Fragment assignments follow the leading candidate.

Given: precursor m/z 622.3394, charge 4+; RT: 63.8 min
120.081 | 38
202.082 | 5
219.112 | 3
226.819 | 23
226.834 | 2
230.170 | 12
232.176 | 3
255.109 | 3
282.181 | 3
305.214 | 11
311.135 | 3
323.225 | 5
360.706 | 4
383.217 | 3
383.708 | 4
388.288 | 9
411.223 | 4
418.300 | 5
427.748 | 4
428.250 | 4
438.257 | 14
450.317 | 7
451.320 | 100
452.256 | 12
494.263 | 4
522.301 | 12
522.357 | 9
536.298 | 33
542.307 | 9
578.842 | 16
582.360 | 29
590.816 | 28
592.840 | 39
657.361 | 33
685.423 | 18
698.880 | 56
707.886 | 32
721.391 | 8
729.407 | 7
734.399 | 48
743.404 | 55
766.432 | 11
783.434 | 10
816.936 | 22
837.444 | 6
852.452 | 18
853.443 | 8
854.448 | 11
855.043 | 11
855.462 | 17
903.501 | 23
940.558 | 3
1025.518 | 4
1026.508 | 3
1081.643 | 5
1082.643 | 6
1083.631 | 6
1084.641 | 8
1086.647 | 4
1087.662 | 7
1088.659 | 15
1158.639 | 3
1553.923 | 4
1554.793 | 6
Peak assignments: 451.32 (y1 +K[+304.2071]), 582.36 (y2 +M), 783.43 (y4 +NS), 219.11 (b2 +AF), 903.50 (b5 +K[+304.2071]DH), 452.26 (b5^2), 536.30 (b7^2 +PA), 592.84 (b8^2 +I), 657.36 (b9^2 +E), 707.89 (b10^2 +T), 743.40 (b11^2 +A), 816.94 (b12^2 +F), 852.45 (b13^2 +A), 383.22 (y4-H2O^2), 383.71 (y4-NH3^2), 837.44 (y5-NH3), 698.88 (b10-H2O^2), 734.40 (b11-H2O^2), 202.08 (internal NS), 282.18 (internal PAI), 411.22 (internal PAIE), 120.08 (immonium F), 305.21 (whole tag)
Putative IDs:
* AFK[+304.2071]DHPAIETAFANSMK[+304.2071] (prob. 99%)
Modifications: a TMTpro tag on K3 and a TMTpro tag on K17
Elemental formula: C100[13C]14H178N24[15N]4O31S
Calculated mass: 2485.3285 Da
Protein: Large ribosomal subunit protein uL10 (rplJ, Q6MJ05)

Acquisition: Cleavage enzyme: trypsin. Acquired on Orbitrap Fusion Lumos.